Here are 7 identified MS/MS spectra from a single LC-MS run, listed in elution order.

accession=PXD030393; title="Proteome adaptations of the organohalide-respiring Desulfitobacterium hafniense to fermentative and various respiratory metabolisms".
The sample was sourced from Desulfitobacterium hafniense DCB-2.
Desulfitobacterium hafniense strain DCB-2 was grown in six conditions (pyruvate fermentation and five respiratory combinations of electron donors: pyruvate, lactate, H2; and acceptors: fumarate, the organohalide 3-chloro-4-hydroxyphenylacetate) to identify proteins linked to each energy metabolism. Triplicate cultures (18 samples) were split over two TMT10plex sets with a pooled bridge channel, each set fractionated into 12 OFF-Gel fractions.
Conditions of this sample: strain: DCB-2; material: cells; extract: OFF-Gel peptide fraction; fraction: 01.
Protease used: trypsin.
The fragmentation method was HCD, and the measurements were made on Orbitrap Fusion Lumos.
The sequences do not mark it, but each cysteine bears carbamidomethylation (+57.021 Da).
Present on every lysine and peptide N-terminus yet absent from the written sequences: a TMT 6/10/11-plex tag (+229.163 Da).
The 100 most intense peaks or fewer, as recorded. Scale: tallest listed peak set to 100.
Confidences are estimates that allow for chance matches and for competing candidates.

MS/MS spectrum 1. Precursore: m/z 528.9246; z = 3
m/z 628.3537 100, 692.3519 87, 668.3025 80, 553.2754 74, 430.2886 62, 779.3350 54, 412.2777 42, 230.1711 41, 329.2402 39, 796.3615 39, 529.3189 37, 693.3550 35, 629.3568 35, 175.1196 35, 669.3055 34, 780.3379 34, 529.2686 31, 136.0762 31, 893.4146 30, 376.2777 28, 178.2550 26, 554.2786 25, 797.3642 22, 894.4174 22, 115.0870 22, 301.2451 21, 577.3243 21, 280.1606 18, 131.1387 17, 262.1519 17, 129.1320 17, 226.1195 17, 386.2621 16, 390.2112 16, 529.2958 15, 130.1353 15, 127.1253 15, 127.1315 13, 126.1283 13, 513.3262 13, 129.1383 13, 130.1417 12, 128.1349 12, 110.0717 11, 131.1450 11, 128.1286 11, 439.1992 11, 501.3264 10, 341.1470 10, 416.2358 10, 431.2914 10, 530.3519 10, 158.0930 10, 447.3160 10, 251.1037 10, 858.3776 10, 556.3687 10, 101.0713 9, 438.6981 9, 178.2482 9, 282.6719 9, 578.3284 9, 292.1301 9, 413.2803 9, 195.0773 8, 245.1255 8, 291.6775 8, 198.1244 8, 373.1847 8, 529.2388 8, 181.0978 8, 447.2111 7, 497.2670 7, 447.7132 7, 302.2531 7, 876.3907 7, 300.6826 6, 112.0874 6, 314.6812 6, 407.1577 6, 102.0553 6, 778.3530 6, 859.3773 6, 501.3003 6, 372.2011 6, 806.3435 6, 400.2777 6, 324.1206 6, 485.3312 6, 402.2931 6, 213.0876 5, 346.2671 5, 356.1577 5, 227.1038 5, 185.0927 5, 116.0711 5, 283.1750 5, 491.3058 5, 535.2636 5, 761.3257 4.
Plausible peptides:
- VTM(+15.99)DPQDYQSR, 99%
Monoisotopic mass: 1583.7453 Da
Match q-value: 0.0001
Observed mass: 1583.752 Da
Peak labels:
m/z 175.1196: y1
m/z 262.1519: y2
m/z 390.2112: y3
m/z 553.2754: y4
m/z 668.3025: y5
m/z 796.3615: y6
m/z 893.4146: y7
m/z 447.2111: y7^2
m/z 329.2402: b1
m/z 430.2886: b2
m/z 577.3243: b3
m/z 692.3519: b4
m/z 158.0930: y1-NH3
m/z 245.1255: y2-NH3
m/z 372.2011: y3-H2O
m/z 373.1847: y3-NH3
m/z 535.2636: y4-H2O
m/z 778.3530: y6-H2O
m/z 779.3350: y6-NH3
m/z 876.3907: y7-NH3
m/z 438.6981: y7-NH3^2
m/z 412.2777: b2-H2O
m/z 513.3262: b3-CH4SO
m/z 628.3537: b4-CH4SO
m/z 301.2451: a1
m/z 402.2931: a2
m/z 185.0927: int DP-CO
m/z 198.1244: int PQ-CO
m/z 213.0876: int DP
m/z 226.1195: int PQ
m/z 292.1301: int YQ
m/z 341.1470: int DPQ
m/z 407.1577: int QDY
m/z 101.0713: imm(Q)
m/z 112.0874: imm(R-NH3)
m/z 136.0762: imm(Y)
m/z 230.1711: whole tag
m/z 126.1283: reporter ion
m/z 127.1253: reporter ion
m/z 127.1315: reporter ion
m/z 128.1286: reporter ion
m/z 128.1349: reporter ion
m/z 129.1320: reporter ion
m/z 129.1383: reporter ion
m/z 130.1353: reporter ion
m/z 130.1417: reporter ion
m/z 131.1387: reporter ion
m/z 131.1450: reporter ion
m/z 413.2803: b2-H2O 13C
m/z 431.2914: b2 13C
m/z 447.7132: y7^2 13C
m/z 554.2786: y4 13C
m/z 578.3284: b3 13C
m/z 629.3568: b4-CH4SO 13C
m/z 669.3055: y5 13C
m/z 693.3550: b4 13C
m/z 780.3379: y6-NH3 13C
m/z 797.3642: y6 13C
m/z 894.4174: y7 13C

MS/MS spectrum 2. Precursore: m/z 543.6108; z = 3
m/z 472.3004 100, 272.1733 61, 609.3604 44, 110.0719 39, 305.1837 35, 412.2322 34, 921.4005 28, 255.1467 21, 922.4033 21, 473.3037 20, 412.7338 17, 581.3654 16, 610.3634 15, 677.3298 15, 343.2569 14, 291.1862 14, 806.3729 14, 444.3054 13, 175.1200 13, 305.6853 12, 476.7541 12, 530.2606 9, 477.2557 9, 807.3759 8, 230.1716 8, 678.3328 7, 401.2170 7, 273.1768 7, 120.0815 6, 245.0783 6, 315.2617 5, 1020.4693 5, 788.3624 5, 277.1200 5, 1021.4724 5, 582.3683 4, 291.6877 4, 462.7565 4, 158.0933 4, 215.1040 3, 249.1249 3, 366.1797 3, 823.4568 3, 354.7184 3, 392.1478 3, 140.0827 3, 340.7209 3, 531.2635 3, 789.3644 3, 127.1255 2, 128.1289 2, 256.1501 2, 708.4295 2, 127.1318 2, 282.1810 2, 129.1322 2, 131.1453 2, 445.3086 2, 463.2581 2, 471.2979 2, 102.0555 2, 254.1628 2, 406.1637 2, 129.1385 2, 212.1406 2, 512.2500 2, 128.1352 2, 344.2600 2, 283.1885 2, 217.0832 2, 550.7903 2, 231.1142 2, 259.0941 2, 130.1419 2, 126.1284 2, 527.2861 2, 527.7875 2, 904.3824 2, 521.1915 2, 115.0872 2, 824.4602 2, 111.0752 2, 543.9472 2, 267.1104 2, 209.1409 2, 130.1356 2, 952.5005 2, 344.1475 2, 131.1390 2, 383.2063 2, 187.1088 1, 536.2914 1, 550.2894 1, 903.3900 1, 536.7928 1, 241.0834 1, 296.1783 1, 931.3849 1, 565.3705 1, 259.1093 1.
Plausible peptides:
- LEHVDEFEEPR, 99%
Monoisotopic mass: 1627.8045 Da
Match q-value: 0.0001
Observed mass: 1627.811 Da
Peak labels:
m/z 175.1200: y1
m/z 272.1733: y2
m/z 401.2170: y3
m/z 530.2606: y4
m/z 677.3298: y5
m/z 806.3729: y6
m/z 921.4005: y7
m/z 1020.4693: y8
m/z 343.2569: b1
m/z 472.3004: b2
m/z 609.3604: b3
m/z 305.1837: b3^2
m/z 708.4295: b4
m/z 354.7184: b4^2
m/z 823.4568: b5
m/z 412.2322: b5^2
m/z 952.5005: b6
m/z 476.7541: b6^2
m/z 550.2894: b7^2
m/z 158.0933: y1-NH3
m/z 254.1628: y2-H2O
m/z 255.1467: y2-NH3
m/z 383.2063: y3-H2O
m/z 512.2500: y4-H2O
m/z 788.3624: y6-H2O
m/z 903.3900: y7-H2O
m/z 904.3824: y7-NH3
m/z 296.1783: b3-H2O^2
m/z 315.2617: a1
m/z 444.3054: a2
m/z 581.3654: a3
m/z 187.1088: int VD-CO
m/z 215.1040: int VD
m/z 217.0832: int DE-CO
m/z 241.0834: int EE-H2O
m/z 245.0783: int DE
m/z 249.1249: int EF-CO
m/z 259.0941: int EE
m/z 259.1093: int EF-H2O
m/z 267.1104: int EH
m/z 277.1200: int EF
m/z 344.1475: int VDE
m/z 366.1797: int EHV
m/z 392.1478: int DEF
m/z 406.1637: int EFE
m/z 521.1915: int DEFE
m/z 102.0555: imm(E)
m/z 110.0719: imm(H)
m/z 120.0815: imm(F)
m/z 230.1716: whole tag
m/z 126.1284: reporter ion
m/z 127.1255: reporter ion
m/z 127.1318: reporter ion
m/z 128.1289: reporter ion
m/z 128.1352: reporter ion
m/z 129.1322: reporter ion
m/z 129.1385: reporter ion
m/z 130.1356: reporter ion
m/z 130.1419: reporter ion
m/z 131.1390: reporter ion
m/z 131.1453: reporter ion
m/z 111.0752: imm(H) 13C
m/z 256.1501: y2-NH3 13C
m/z 273.1768: y2 13C
m/z 305.6853: b3^2 13C
m/z 344.2600: b1 13C
m/z 412.7338: b5^2 13C
m/z 445.3086: a2 13C
m/z 473.3037: b2 13C
m/z 477.2557: b6^2 13C
m/z 531.2635: y4 13C
m/z 550.7903: b7^2 13C
m/z 582.3683: a3 13C
m/z 610.3634: b3 13C
m/z 678.3328: y5 13C
m/z 789.3644: y6-H2O 13C
m/z 807.3759: y6 13C
m/z 824.4602: b5 13C
m/z 922.4033: y7 13C
m/z 1021.4724: y8 13C

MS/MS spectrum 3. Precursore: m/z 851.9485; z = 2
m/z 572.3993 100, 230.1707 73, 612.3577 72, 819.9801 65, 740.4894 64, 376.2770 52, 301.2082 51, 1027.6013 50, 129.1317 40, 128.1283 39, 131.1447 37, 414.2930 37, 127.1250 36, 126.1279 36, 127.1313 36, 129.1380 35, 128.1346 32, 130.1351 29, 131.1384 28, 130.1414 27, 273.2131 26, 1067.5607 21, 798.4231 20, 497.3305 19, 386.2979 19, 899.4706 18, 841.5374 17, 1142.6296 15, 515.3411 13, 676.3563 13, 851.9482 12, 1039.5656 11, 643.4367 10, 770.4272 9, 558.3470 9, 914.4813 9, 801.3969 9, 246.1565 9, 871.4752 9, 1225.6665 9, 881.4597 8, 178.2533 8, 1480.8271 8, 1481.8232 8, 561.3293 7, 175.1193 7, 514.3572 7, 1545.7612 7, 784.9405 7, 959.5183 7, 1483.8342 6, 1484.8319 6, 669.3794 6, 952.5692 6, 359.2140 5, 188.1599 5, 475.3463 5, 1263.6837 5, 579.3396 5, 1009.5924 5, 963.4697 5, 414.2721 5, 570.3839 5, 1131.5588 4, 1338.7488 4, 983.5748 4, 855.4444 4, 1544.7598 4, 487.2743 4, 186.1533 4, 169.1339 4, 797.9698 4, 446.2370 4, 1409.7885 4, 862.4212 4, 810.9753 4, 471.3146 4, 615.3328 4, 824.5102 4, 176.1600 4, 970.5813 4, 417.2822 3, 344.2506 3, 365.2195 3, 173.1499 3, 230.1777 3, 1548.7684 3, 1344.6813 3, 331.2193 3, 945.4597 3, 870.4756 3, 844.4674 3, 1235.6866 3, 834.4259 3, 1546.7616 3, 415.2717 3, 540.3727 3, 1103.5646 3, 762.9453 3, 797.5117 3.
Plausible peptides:
- EQQEGLLTEAEAR, 90%
Monoisotopic mass: 1701.8736 Da
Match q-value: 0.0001
Observed mass: 1701.882 Da
Peak labels:
m/z 175.1193: y1
m/z 246.1565: y2
m/z 446.2370: y4
m/z 959.5183: y9
m/z 1344.6813: y12
m/z 359.2140: b1
m/z 487.2743: b2
m/z 615.3328: b3
m/z 801.3969: b5
m/z 914.4813: b6
m/z 331.2193: a1
m/z 851.9482: p^2
m/z 230.1707: whole tag
m/z 126.1279: reporter ion
m/z 127.1250: reporter ion
m/z 127.1313: reporter ion
m/z 128.1283: reporter ion
m/z 128.1346: reporter ion
m/z 129.1317: reporter ion
m/z 129.1380: reporter ion
m/z 130.1351: reporter ion
m/z 130.1414: reporter ion
m/z 131.1384: reporter ion
m/z 131.1447: reporter ion

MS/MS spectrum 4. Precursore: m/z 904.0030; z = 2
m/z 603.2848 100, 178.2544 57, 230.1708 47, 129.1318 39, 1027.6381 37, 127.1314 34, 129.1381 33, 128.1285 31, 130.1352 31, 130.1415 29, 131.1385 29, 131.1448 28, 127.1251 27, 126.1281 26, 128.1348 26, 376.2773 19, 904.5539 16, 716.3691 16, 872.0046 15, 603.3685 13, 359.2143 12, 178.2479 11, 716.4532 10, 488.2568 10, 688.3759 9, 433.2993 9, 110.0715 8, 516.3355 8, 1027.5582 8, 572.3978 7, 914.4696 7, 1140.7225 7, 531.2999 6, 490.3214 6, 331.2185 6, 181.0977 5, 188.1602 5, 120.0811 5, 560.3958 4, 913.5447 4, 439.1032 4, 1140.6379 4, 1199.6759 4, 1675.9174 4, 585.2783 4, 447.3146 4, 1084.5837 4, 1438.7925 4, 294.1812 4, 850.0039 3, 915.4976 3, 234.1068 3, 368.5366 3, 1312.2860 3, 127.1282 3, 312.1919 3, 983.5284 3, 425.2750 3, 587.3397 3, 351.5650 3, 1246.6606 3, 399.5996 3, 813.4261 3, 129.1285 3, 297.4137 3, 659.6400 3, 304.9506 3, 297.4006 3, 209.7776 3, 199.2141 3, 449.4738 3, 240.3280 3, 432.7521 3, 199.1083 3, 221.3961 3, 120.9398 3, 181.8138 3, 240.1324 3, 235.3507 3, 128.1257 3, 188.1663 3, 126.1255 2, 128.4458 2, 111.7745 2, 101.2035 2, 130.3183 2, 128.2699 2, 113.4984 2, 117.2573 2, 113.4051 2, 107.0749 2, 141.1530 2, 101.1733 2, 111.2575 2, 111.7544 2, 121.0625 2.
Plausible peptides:
- EEDIPTLLSM(+15.99)GK, 99%
Monoisotopic mass: 1805.9850 Da
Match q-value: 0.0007
Observed mass: 1805.991 Da
Peak labels:
m/z 376.2773: y1
m/z 433.2993: y2
m/z 359.2143: b1
m/z 488.2568: b2
m/z 603.2848: b3
m/z 716.3691: b4
m/z 813.4261: b5
m/z 914.4696: b6
m/z 1027.5582: b7
m/z 1140.6379: b8
m/z 516.3355: y3-CH4SO
m/z 603.3685: y4-CH4SO
m/z 716.4532: y5-CH4SO
m/z 1027.6381: y8-CH4SO
m/z 1140.7225: y9-CH4SO
m/z 585.2783: b3-H2O
m/z 331.2185: a1
m/z 688.3759: a4
m/z 872.0046: p-CH4SO^2
m/z 294.1812: int IPT-H2O
m/z 312.1919: int IPT
m/z 425.2750: int IPTL
m/z 230.1708: whole tag
m/z 126.1255: reporter ion
m/z 126.1281: reporter ion
m/z 127.1251: reporter ion
m/z 127.1282: reporter ion
m/z 127.1314: reporter ion
m/z 128.1257: reporter ion
m/z 128.1285: reporter ion
m/z 128.1348: reporter ion
m/z 129.1285: reporter ion
m/z 129.1318: reporter ion
m/z 129.1381: reporter ion
m/z 130.1352: reporter ion
m/z 130.1415: reporter ion
m/z 131.1385: reporter ion
m/z 131.1448: reporter ion

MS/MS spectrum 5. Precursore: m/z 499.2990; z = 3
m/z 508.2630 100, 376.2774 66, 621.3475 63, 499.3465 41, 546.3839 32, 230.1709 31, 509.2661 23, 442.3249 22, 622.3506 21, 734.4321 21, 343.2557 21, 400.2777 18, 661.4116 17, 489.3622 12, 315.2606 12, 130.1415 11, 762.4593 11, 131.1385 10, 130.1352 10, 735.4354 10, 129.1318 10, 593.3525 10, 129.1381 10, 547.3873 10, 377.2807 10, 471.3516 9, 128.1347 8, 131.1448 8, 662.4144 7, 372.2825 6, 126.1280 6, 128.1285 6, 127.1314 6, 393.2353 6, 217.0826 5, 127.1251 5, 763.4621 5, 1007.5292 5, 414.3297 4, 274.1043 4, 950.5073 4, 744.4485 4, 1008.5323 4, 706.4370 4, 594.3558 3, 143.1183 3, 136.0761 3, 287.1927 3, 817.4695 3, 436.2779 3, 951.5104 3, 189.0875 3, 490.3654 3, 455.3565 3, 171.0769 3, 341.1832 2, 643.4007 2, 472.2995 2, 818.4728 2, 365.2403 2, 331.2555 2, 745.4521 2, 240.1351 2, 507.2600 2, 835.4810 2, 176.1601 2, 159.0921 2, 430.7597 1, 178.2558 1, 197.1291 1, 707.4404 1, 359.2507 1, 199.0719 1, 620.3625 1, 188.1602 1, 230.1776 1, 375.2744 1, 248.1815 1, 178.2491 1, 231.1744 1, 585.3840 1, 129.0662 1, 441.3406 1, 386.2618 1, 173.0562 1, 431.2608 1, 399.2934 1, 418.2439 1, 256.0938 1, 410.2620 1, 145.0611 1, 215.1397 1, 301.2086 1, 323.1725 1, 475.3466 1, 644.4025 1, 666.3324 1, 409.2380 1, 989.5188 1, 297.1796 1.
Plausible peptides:
- YDILTDGLK, 99%
Monoisotopic mass: 1494.8699 Da
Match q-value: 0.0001
Observed mass: 1494.875 Da
Peak labels:
m/z 376.2774: y1
m/z 489.3622: y2
m/z 546.3839: y3
m/z 661.4116: y4
m/z 762.4593: y5
m/z 393.2353: b1
m/z 508.2630: b2
m/z 621.3475: b3
m/z 734.4321: b4
m/z 835.4810: b5
m/z 950.5073: b6
m/z 1007.5292: b7
m/z 359.2507: y1-NH3
m/z 471.3516: y2-H2O
m/z 643.4007: y4-H2O
m/z 744.4485: y5-H2O
m/z 817.4695: b5-H2O
m/z 989.5188: b7-H2O
m/z 365.2403: a1
m/z 593.3525: a3
m/z 706.4370: a4
m/z 145.0611: int DG-CO
m/z 173.0562: int DG
m/z 189.0875: int TD-CO
m/z 197.1291: int LT-H2O
m/z 199.0719: int TD-H2O
m/z 215.1397: int LT
m/z 217.0826: int TD
m/z 256.0938: int TDG-H2O
m/z 274.1043: int TDG
m/z 136.0761: imm(Y)
m/z 230.1709: whole tag
m/z 126.1280: reporter ion
m/z 127.1251: reporter ion
m/z 127.1314: reporter ion
m/z 128.1285: reporter ion
m/z 128.1347: reporter ion
m/z 129.1318: reporter ion
m/z 129.1381: reporter ion
m/z 130.1352: reporter ion
m/z 130.1415: reporter ion
m/z 131.1385: reporter ion
m/z 131.1448: reporter ion
m/z 231.1744: whole tag 13C
m/z 377.2807: y1 13C
m/z 490.3654: y2 13C
m/z 509.2661: b2 13C
m/z 547.3873: y3 13C
m/z 594.3558: a3 13C
m/z 622.3506: b3 13C
m/z 644.4025: y4-H2O 13C
m/z 662.4144: y4 13C
m/z 707.4404: a4 13C
m/z 735.4354: b4 13C
m/z 745.4521: y5-H2O 13C
m/z 763.4621: y5 13C
m/z 818.4728: b5-H2O 13C
m/z 951.5104: b6 13C
m/z 1008.5323: b7 13C

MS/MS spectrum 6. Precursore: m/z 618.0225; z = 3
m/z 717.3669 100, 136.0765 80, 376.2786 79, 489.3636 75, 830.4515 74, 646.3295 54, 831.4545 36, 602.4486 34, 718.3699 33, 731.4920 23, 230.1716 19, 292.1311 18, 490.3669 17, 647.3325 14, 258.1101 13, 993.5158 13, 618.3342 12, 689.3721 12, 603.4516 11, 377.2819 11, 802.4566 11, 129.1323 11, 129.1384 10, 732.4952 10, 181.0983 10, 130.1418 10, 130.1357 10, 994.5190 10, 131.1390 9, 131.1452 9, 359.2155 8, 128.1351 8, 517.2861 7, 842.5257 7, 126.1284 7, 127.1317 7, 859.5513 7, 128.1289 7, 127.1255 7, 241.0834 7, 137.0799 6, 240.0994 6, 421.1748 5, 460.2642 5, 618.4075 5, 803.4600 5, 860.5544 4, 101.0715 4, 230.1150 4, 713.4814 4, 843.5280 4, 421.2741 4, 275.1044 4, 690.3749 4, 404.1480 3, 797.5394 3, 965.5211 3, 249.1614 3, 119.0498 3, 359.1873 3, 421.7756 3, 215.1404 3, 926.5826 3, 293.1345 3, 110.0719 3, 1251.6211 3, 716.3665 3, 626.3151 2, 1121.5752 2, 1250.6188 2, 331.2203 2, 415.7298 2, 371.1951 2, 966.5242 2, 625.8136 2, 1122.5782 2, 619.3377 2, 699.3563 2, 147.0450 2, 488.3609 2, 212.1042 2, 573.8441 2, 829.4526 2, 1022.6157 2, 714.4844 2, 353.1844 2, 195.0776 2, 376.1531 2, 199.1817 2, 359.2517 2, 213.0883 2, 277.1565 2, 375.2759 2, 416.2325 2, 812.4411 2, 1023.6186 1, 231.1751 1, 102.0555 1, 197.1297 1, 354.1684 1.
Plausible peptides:
- ETGEALYQELLK, 99%
Monoisotopic mass: 1851.0395 Da
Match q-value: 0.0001
Observed mass: 1851.046 Da
Peak labels:
m/z 376.2786: y1
m/z 489.3636: y2
m/z 602.4486: y3
m/z 731.4920: y4
m/z 859.5513: y5
m/z 1022.6157: y6
m/z 359.2155: b1
m/z 460.2642: b2
m/z 517.2861: b3
m/z 646.3295: b4
m/z 717.3669: b5
m/z 830.4515: b6
m/z 993.5158: b7
m/z 1121.5752: b8
m/z 1250.6188: b9
m/z 359.2517: y1-NH3
m/z 713.4814: y4-H2O
m/z 842.5257: y5-NH3
m/z 421.2741: y5-H2O^2
m/z 699.3563: b5-H2O
m/z 812.4411: b6-H2O
m/z 331.2203: a1
m/z 618.3342: a4
m/z 689.3721: a5
m/z 802.4566: a6
m/z 965.5211: a7
m/z 230.1150: int QE-CO
m/z 240.0994: int QE-H2O
m/z 249.1614: int LY-CO
m/z 258.1101: int QE
m/z 277.1565: int LY
m/z 292.1311: int YQ
m/z 353.1844: int QEL-H2O
m/z 371.1951: int QEL
m/z 421.1748: int YQE
m/z 101.0715: imm(Q)
m/z 102.0555: imm(E)
m/z 136.0765: imm(Y)
m/z 230.1716: whole tag
m/z 126.1284: reporter ion
m/z 127.1255: reporter ion
m/z 127.1317: reporter ion
m/z 128.1289: reporter ion
m/z 128.1351: reporter ion
m/z 129.1323: reporter ion
m/z 129.1384: reporter ion
m/z 130.1357: reporter ion
m/z 130.1418: reporter ion
m/z 131.1390: reporter ion
m/z 131.1452: reporter ion
m/z 137.0799: imm(Y) 13C
m/z 231.1751: whole tag 13C
m/z 293.1345: int YQ 13C
m/z 377.2819: y1 13C
m/z 421.7756: y5-H2O^2 13C
m/z 490.3669: y2 13C
m/z 603.4516: y3 13C
m/z 619.3377: a4 13C
m/z 647.3325: b4 13C
m/z 690.3749: a5 13C
m/z 714.4844: y4-H2O 13C
m/z 718.3699: b5 13C
m/z 732.4952: y4 13C
m/z 803.4600: a6 13C
m/z 831.4545: b6 13C
m/z 843.5280: y5-NH3 13C
m/z 860.5544: y5 13C
m/z 966.5242: a7 13C
m/z 994.5190: b7 13C
m/z 1023.6186: y6 13C
m/z 1122.5782: b8 13C
m/z 1251.6211: b9 13C

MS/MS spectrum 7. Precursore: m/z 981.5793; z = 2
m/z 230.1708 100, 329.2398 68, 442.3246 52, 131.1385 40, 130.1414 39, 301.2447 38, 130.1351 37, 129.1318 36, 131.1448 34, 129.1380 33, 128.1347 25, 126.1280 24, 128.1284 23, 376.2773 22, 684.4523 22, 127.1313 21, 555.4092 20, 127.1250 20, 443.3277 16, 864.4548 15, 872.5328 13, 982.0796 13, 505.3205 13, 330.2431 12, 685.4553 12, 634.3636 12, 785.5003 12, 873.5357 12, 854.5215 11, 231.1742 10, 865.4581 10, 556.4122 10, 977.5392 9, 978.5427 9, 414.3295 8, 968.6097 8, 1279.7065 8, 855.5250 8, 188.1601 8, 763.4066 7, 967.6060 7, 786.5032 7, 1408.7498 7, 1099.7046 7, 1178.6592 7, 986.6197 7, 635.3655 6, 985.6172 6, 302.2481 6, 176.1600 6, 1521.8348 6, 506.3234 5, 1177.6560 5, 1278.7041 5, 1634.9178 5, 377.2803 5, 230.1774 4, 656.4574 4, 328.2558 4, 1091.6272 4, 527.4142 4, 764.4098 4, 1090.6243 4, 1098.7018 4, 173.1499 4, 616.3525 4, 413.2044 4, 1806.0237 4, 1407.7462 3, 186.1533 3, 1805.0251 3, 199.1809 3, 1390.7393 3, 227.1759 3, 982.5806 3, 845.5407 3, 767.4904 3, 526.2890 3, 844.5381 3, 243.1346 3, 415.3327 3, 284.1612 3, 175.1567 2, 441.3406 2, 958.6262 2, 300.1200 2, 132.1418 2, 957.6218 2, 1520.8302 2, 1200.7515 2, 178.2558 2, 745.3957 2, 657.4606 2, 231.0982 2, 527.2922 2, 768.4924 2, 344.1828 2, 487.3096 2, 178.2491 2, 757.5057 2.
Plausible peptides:
- VIIETSLLTEEEK, 99%
Monoisotopic mass: 1961.1338 Da
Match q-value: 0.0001
Observed mass: 1961.144 Da
Peak labels:
m/z 376.2773: y1
m/z 505.3205: y2
m/z 634.3636: y3
m/z 763.4066: y4
m/z 864.4548: y5
m/z 977.5392: y6
m/z 1090.6243: y7
m/z 1177.6560: y8
m/z 1278.7041: y9
m/z 1407.7462: y10
m/z 1520.8302: y11
m/z 329.2398: b1
m/z 442.3246: b2
m/z 555.4092: b3
m/z 684.4523: b4
m/z 785.5003: b5
m/z 872.5328: b6
m/z 985.6172: b7
m/z 1098.7018: b8
m/z 487.3096: y2-H2O
m/z 616.3525: y3-H2O
m/z 745.3957: y4-H2O
m/z 767.4904: b5-H2O
m/z 854.5215: b6-H2O
m/z 967.6060: b7-H2O
m/z 301.2447: a1
m/z 414.3295: a2
m/z 527.4142: a3
m/z 656.4574: a4
m/z 757.5057: a5
m/z 844.5381: a6
m/z 957.6218: a7
m/z 199.1809: int II-CO
m/z 227.1759: int II
m/z 231.0982: int ET
m/z 243.1346: int IE
m/z 344.1828: int IET
m/z 230.1708: whole tag
m/z 126.1280: reporter ion
m/z 127.1250: reporter ion
m/z 127.1313: reporter ion
m/z 128.1284: reporter ion
m/z 128.1347: reporter ion
m/z 129.1318: reporter ion
m/z 129.1380: reporter ion
m/z 130.1351: reporter ion
m/z 130.1414: reporter ion
m/z 131.1385: reporter ion
m/z 131.1448: reporter ion
m/z 132.1418: reporter ion 13C
m/z 231.1742: whole tag 13C
m/z 302.2481: a1 13C
m/z 330.2431: b1 13C
m/z 377.2803: y1 13C
m/z 415.3327: a2 13C
m/z 443.3277: b2 13C
m/z 506.3234: y2 13C
m/z 556.4122: b3 13C
m/z 635.3655: y3 13C
m/z 657.4606: a4 13C
m/z 685.4553: b4 13C
m/z 764.4098: y4 13C
m/z 768.4924: b5-H2O 13C
m/z 786.5032: b5 13C
m/z 845.5407: a6 13C
m/z 855.5250: b6-H2O 13C
m/z 865.4581: y5 13C
m/z 873.5357: b6 13C
m/z 958.6262: a7 13C
m/z 968.6097: b7-H2O 13C
m/z 978.5427: y6 13C
m/z 986.6197: b7 13C
m/z 1091.6272: y7 13C
m/z 1178.6592: y8 13C